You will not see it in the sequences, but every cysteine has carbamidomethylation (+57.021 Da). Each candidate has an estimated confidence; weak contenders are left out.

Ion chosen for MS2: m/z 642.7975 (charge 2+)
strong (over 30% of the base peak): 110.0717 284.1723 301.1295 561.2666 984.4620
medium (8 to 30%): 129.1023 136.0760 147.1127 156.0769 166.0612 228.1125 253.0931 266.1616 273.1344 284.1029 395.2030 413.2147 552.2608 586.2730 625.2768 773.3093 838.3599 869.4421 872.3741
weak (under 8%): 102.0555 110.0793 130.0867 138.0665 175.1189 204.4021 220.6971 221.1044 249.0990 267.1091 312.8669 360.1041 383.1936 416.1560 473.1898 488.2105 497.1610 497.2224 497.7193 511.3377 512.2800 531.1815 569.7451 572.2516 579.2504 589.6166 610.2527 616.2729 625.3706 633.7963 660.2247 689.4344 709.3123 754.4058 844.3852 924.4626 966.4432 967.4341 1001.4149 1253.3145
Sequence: YHDDELVEHK
Conf.: confident, 99%
Mods: none
Calculated monoisotopic mass: 1283.5782 Da
Error: +1.7 ppm
Matched intensity: 76%
Fragment matches: 102.0555 is imm E; 110.0717 is imm H; 129.1023 is y1-H2O; 130.0867 is y1-NH3; 136.0760 is imm Y; 147.1127 is y1; 249.0990 is internal EH-H2O; 253.0931 is internal HD; 266.1616 is y2-H2O; 267.1091 is internal EH; 273.1344 is a2; 284.1723 is y2; 301.1295 is b2; 360.1041 is internal DDE; 395.2030 is y3-H2O; 413.2147 is y3; 416.1560 is b3; 473.1898 is internal DDEL; 497.1610 is internal HDDE; 512.2800 is y4; 531.1815 is b4; 552.2608 is y9-H2O²⁺; 561.2666 is y9²⁺; 569.7451 is b9²⁺; 625.3706 is y5; 633.7963 is precursor-H2O²⁺; 660.2247 is b5; 754.4058 is y6; 773.3093 is b6; 844.3852 is a7; 869.4421 is y7; 872.3741 is b7; 966.4432 is y8-H2O; 967.4341 is y8-NH3; 984.4620 is y8; 1001.4149 is b8

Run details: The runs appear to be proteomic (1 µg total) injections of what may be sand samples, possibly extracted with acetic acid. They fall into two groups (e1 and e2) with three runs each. Proteolysis: trypsin. The experiment used HCD for fragmentation.